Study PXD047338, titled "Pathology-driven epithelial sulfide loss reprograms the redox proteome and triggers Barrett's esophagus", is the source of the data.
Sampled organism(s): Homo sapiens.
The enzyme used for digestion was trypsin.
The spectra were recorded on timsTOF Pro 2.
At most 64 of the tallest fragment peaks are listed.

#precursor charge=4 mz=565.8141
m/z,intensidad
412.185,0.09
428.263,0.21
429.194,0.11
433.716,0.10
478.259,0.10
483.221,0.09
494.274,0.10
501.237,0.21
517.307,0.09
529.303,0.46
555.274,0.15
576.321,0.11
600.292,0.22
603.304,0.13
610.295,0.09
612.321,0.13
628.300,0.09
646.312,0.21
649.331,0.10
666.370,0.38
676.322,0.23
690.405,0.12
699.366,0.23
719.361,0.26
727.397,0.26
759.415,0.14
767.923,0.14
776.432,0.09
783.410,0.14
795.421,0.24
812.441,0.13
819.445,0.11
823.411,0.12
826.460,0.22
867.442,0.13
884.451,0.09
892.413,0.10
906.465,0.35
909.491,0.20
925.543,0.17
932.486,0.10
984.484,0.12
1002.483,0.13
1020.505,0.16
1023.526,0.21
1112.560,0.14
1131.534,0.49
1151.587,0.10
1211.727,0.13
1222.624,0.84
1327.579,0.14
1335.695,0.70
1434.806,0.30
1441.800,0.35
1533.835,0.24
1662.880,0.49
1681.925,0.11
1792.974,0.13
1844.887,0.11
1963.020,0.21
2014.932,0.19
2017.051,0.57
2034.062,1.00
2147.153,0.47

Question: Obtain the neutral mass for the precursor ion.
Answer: Evaluating 4 × (m/z − 1.00728) gives 2259.227 Da.

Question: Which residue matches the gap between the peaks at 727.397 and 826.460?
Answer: It works out to 99.063, which fits valine (V) (residue mass 99.068).

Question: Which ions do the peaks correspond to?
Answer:
428.263 y4
529.303 y5
666.370 y6
909.491 y8
1023.526 y9
1151.587 y10
1222.624 y11
1335.695 y12
1434.806 y13
1533.835 y14
1662.880 y15
1963.020 y18
2034.062 y19
2147.153 y20
727.397 b7
826.460 b8
925.543 b9
649.331 y6-NH3
603.304 y11-NH3++
2017.051 y19-NH3

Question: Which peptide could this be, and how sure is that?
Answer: IIAGDKEVVIAQNDKHTGPVR (very strong)
Probably co-isolated: QQPEVEVTHETLQR (3+), giving b4 483.221, y4 517.307, y6 783.410, y7 884.451, y9 1112.560